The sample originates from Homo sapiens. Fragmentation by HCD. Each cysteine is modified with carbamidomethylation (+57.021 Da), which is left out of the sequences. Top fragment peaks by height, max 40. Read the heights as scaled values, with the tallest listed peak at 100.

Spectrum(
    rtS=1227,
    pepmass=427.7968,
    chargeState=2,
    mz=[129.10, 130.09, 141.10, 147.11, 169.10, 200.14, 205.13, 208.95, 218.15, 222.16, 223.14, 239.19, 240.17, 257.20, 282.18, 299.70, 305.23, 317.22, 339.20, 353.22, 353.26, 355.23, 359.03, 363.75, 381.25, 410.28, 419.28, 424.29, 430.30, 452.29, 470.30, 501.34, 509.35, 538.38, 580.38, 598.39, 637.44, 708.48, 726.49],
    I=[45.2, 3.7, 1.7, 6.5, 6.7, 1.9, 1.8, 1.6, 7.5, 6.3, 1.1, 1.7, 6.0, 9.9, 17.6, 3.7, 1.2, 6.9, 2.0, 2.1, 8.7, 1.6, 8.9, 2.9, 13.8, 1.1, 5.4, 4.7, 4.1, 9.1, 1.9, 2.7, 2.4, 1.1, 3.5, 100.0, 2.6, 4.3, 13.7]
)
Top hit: KKPALVAK
Confidence in the match: 99%
Modified residues: none
Elemental formula: C40H75N11O9
Observed mass: 853.579 Da
Stretches of unproven order: none
Interpreted peaks:
129.10,y1-H2O
130.09,y1-NH3
141.10,internal PA-CO
147.11,y1
169.10,internal PA
200.14,y2-H2O
218.15,y2
239.19,b2-H2O
240.17,b2-NH3
257.20,b2
282.18,internal PAL
299.70,y6++
317.22,y3
355.23,y7-NH3++
363.75,y7++
381.25,internal PALV
410.28,internal KPAL
419.28,parent-NH3++
430.30,y4
452.29,internal PALVA
501.34,y5
538.38,b5
598.39,y6
637.44,b6
708.48,b7
726.49,y7